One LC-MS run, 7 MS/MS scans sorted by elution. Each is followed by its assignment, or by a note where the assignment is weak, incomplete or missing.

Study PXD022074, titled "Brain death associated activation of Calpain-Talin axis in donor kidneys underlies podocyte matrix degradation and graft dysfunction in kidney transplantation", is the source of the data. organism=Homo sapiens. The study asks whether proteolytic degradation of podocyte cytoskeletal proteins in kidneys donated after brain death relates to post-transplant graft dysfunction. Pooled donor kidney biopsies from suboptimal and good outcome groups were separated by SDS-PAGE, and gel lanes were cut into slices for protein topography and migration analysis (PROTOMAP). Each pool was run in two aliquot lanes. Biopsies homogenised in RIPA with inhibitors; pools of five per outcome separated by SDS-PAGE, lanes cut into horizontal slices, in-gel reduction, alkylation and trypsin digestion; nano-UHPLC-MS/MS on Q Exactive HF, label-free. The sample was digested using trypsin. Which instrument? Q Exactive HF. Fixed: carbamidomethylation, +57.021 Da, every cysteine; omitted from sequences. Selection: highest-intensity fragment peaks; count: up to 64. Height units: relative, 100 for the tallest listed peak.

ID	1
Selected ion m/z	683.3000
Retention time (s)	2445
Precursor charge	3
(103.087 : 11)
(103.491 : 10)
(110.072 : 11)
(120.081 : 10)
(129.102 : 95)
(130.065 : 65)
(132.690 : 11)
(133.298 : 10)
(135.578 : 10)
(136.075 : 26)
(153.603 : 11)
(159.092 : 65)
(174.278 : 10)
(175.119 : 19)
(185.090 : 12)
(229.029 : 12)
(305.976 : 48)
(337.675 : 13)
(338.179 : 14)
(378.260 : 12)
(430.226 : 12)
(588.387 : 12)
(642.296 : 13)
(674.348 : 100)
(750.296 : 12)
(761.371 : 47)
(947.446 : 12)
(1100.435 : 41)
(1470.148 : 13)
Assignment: GEYRDYSNDWSPSDTVR with an M+1 precursor, probability 90%
Peak identities: 175.119 [y1 +R] | 674.348 [y6] | 337.675 [y6++] | 761.371 [y7 +S] | 947.446 [y8 +W] | 1100.435 [b9] | 185.090 [SP internal] | 136.075 [immonium Y] | 159.092 [immonium W] | 338.179 [y6++ 13C]

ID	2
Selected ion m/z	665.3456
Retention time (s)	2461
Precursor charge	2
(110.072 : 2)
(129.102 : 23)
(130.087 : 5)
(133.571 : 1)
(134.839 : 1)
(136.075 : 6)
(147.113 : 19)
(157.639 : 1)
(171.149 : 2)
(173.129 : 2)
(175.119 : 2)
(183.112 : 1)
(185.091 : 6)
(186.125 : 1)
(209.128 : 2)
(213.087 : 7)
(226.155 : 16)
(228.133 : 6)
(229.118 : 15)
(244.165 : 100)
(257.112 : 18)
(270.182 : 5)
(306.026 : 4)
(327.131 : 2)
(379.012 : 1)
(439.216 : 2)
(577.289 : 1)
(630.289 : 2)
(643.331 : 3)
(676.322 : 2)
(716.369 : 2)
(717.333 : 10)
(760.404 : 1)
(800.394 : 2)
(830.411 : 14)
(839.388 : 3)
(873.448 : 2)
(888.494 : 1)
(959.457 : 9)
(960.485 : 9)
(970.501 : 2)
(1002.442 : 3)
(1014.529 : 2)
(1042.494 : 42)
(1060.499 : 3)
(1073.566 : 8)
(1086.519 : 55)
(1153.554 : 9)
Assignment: (+26)-TEISFRPNDPK, probability 85%
Peak identities: 147.113 [y1 +K] | 244.165 [y2 +P] | 873.448 [y7] | 960.485 [y8 +S] | 1073.566 [y9 +I] | 257.112 [b2 +(+26)-TE] | 760.404 [b6] | 1086.519 [b9 +PND] | 129.102 [y1-H2O] | 130.087 [y1-NH3] | 226.155 [y2-H2O] | 439.216 [b4-H2O] | 229.118 [a2] | 185.091 [DP-CO internal] | 213.087 [DP internal] | 327.131 [PND internal]

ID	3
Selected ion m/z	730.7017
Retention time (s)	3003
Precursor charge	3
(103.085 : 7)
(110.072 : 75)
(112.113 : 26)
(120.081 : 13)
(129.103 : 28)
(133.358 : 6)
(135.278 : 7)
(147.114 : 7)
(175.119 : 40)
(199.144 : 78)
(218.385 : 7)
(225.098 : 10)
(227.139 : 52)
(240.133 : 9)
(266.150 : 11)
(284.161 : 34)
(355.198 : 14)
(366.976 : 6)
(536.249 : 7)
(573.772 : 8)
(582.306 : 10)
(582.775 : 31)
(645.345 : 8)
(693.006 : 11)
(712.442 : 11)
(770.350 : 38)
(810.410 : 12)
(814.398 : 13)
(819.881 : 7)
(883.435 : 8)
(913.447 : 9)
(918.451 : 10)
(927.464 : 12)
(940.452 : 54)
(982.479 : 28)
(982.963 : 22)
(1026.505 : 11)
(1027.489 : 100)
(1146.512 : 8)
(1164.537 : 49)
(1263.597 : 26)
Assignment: (+26)-ISGASEKDIVHSGLAYTMER, probability 85%
Peak identities: 175.119 [y1 +R] | 536.249 [y4 +TME] | 770.350 [y6 +AY] | 883.435 [y7 +L] | 940.452 [y8 +G] | 1027.489 [y9 +S] | 1164.537 [y10 +H] | 582.775 [y10++] | 810.410 [y14++] | 918.451 [y16++ +SE] | 982.479 [y18++ +GA] | 227.139 [b2 +(+26)-IS] | 284.161 [b3 +G] | 355.198 [b4 +A] | 814.398 [b8] | 582.306 [b11++ +IVH] | 573.772 [y10-H2O++] | 266.150 [b3-H2O] | 112.113 [a1] | 199.144 [a2] | 225.098 [HS internal] | 110.072 [immonium H]

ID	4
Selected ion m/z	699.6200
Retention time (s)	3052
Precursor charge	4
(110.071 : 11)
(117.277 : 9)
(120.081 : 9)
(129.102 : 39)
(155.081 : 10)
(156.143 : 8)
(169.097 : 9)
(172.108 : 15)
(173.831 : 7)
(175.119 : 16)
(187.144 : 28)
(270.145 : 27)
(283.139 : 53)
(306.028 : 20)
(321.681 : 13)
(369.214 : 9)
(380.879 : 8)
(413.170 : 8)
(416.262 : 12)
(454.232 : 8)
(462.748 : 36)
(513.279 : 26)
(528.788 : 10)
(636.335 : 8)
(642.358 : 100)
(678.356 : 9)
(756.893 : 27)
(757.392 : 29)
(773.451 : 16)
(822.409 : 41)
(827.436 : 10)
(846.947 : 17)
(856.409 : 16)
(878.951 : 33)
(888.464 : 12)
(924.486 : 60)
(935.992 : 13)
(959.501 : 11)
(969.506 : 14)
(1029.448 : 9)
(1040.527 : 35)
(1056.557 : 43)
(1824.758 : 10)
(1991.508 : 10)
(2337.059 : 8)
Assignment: KVQQELSRPGM(ox)LEMLLPGQPEAVAR with an M+2 precursor, probability 75% or KVQQELSRP(ox)GMLEMLLPGQPEAVAR with an M+2 precursor, probability 5%
Peak identities, taking the likeliest candidate: 175.119 [y1 +R] | 416.262 [y4 +AVA] | 642.358 [y6 +PE] | 321.681 [y6++] | 827.436 [y8 +GQ] | 924.486 [y9 +P] | 462.748 [y9++] | 756.893 [b13++] | 822.409 [b14++ +M] | 878.951 [b15++ +L] | 454.232 [y9-NH3++] | 283.139 [PGQ internal] | 757.392 [b13++ 13C]

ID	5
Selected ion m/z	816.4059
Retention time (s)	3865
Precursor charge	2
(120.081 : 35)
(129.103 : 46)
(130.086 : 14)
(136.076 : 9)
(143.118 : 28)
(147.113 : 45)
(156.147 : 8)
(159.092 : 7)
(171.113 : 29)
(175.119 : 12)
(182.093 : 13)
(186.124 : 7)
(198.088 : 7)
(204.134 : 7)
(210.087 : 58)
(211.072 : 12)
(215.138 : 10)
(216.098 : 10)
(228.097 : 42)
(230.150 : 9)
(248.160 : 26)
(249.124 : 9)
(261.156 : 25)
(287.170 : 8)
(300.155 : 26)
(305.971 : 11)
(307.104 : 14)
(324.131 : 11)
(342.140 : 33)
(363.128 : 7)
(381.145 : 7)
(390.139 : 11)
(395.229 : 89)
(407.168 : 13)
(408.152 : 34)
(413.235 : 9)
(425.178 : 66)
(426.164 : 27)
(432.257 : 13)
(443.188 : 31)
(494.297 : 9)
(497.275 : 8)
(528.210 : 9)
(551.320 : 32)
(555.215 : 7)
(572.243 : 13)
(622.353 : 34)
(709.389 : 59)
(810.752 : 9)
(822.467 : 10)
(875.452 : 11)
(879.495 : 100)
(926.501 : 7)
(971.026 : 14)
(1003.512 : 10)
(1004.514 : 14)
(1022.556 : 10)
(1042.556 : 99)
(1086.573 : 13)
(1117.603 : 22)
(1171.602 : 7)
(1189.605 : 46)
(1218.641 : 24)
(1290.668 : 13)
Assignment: (ac)-ANNTFYGLSAGVFTK, probability 75%
Peak identities: 147.113 [y1 +K] | 248.160 [y2 +T] | 395.229 [y3 +F] | 494.297 [y4 +V] | 551.320 [y5 +G] | 622.353 [y6 +A] | 709.389 [y7 +S] | 822.467 [y8 +L] | 879.495 [y9 +G] | 1042.556 [y10 +Y] | 1189.605 [y11 +F] | 1290.668 [y12 +T] | 228.097 [b2 +(ac)-AN] | 342.140 [b3 +N] | 443.188 [b4 +T] | 129.103 [y1-H2O] | 130.086 [y1-NH3] | 230.150 [y2-H2O] | 1171.602 [y11-H2O] | 210.087 [b2-H2O] | 211.072 [b2-NH3] | 324.131 [b3-H2O] | 425.178 [b4-H2O] | 426.164 [b4-NH3] | 572.243 [b5-H2O] | 143.118 [GL-CO internal] | 171.113 [GL internal] | 198.088 [NT-H2O internal] | 216.098 [NT internal] | 249.124 [TF internal] | 120.081 [immonium F] | 136.076 [immonium Y]

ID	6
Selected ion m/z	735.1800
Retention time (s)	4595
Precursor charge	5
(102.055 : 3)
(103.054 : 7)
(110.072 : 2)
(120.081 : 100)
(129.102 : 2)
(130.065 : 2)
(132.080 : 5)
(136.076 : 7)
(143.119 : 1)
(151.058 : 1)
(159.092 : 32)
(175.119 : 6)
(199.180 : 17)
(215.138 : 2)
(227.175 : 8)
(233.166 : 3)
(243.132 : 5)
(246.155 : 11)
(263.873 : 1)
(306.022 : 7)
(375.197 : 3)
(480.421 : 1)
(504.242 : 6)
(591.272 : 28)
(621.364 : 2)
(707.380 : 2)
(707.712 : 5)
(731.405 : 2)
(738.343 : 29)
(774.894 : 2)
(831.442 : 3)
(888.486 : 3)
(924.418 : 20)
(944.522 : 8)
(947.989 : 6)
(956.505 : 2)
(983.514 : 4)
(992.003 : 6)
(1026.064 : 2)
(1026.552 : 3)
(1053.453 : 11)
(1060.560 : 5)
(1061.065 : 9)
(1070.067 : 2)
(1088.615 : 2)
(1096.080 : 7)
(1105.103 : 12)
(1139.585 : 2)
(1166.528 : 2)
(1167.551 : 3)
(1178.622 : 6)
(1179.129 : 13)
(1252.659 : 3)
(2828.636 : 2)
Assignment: IITAESGKPLKEAHGEILYSAFFLEWFSEEAR with an M+3 precursor, probability 90%
Peak identities: 175.119 [y1 +R] | 246.155 [y2 +A] | 375.197 [y3 +E] | 504.242 [y4 +E] | 591.272 [y5 +S] | 738.343 [y6 +F] | 924.418 [y7 +W] | 1053.453 [y8 +E] | 1166.528 [y9 +L] | 227.175 [b2 +II] | 831.442 [b16++] | 944.522 [b18++ +IL] | 1026.064 [b19++ +Y] | 1105.103 [b21++ +SA] | 1178.622 [b22++ +F] | 1060.560 [b20-H2O++] | 1061.065 [b20-NH3++] | 1096.080 [b21-H2O++] | 199.180 [a2] | 215.138 [IT internal] | 243.132 [EI internal] | 102.055 [immonium E] | 110.072 [immonium H] | 120.081 [immonium F] | 136.076 [immonium Y] | 159.092 [immonium W] | 1179.129 [b22++ 13C]

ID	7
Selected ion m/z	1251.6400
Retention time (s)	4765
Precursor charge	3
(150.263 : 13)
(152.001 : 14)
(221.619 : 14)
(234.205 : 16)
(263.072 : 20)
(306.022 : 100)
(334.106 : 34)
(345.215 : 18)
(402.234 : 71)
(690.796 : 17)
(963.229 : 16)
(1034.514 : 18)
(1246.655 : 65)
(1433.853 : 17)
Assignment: DM(ox)ALSDVTEESEIISELVQTVSLGGNYLLNIGPTK with an M+1 precursor, probability 50% or DM(ox)ALSDVTEESEIISELVQTVSLGGN(deam)YLLNIGPTK, probability 5%
Peak identities, taking the likeliest candidate: 345.215 [y3 +PTK] | 402.234 [y4 +G] | 1246.655 [y12] | 263.072 [b2 +DM(ox)] | 334.106 [b3 +A]